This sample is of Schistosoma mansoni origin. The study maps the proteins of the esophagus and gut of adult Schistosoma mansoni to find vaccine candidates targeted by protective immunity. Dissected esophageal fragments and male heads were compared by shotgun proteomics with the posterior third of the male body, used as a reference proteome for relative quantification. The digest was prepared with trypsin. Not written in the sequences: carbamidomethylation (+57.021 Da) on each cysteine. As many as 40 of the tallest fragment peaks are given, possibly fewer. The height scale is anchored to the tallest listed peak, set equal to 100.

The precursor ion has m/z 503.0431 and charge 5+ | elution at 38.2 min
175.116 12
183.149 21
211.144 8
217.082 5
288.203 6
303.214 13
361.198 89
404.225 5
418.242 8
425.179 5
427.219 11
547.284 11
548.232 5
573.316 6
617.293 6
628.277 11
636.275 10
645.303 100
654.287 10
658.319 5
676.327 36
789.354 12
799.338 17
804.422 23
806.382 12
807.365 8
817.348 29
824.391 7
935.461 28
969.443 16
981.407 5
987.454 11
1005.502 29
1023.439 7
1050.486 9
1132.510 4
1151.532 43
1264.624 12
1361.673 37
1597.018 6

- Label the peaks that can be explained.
  y2+ +RK at 303.214; y3+ +D at 418.242; y4+ +E at 547.284; y5+ +E at 676.327; y6+ +K at 804.422; y7+ +M at 935.461; y8+ +D at 1050.486; y9+ +T at 1151.532; y10+ +L at 1264.624; y11+ +P at 1361.673; b9+ at 824.391; b10+ +Y at 987.454; y5-H2O+ at 658.319; b9-H2O+ at 806.382; b10-H2O+ at 969.443; b11-H2O+ at 1132.510; internal TGEH at 425.179; internal PLTD at 427.219

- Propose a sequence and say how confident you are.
  GLTGEHAGTYYPLTDMKEEDRK 99%

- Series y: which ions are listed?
  y2, y3, y4, y5, y6, y7, y8, y9, y10 and y11.

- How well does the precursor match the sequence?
  Theoretical m/z 503.0422; mass error +1.7 ppm.